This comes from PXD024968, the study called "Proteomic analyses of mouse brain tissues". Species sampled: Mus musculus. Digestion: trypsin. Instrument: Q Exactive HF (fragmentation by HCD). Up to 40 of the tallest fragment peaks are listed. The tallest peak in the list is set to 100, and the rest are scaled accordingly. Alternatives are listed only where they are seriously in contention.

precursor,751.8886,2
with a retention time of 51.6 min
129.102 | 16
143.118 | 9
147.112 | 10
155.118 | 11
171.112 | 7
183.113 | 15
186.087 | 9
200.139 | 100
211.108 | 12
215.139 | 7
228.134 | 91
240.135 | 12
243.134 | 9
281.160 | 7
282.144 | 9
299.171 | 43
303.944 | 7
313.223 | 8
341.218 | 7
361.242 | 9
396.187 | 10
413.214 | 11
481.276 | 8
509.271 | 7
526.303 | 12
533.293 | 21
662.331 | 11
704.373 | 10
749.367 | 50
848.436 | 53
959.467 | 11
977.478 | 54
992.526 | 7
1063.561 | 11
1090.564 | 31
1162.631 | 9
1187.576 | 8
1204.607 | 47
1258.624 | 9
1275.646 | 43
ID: NLANLEVSEGDTIK
Match probability: 99%
Alternative assignments: none
PTMs: none
Precursor error: +0.2 ppm
Bond coverage: 10 of 13
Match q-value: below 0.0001
From protein: Titin (Ttn, A2ASS6)
Location: 14257-14270
Neutral mass: 1501.763 Da
Fragment matches: 129.102: y(1)-H2O; 147.112: y(1); 186.087: internal-AN; 200.139: a(2); 211.108: b(2)-NH3; 215.139: internal-TI; 228.134: b(2); 243.134: internal-LE; 281.160: b(3)-H2O; 282.144: b(3)-NH3; 299.171: b(3); 361.242: y(3); 396.187: b(4)-NH3; 413.214: b(4); 509.271: b(5)-NH3; 526.303: b(5); 533.293: y(5); 662.331: y(6); 749.367: y(7); 848.436: y(8); 959.467: y(9)-H2O; 977.478: y(9); 1090.564: y(10); 1187.576: y(11)-NH3; 1204.607: y(11); 1258.624: y(12)-NH3; 1275.646: y(12)
Looks chimeric with: AVGIVATTGVSTEIGK (2+), giving 171.112: b(2); 341.218: b(4); 992.526: y(10); 1063.561: y(11); 1162.631: y(12)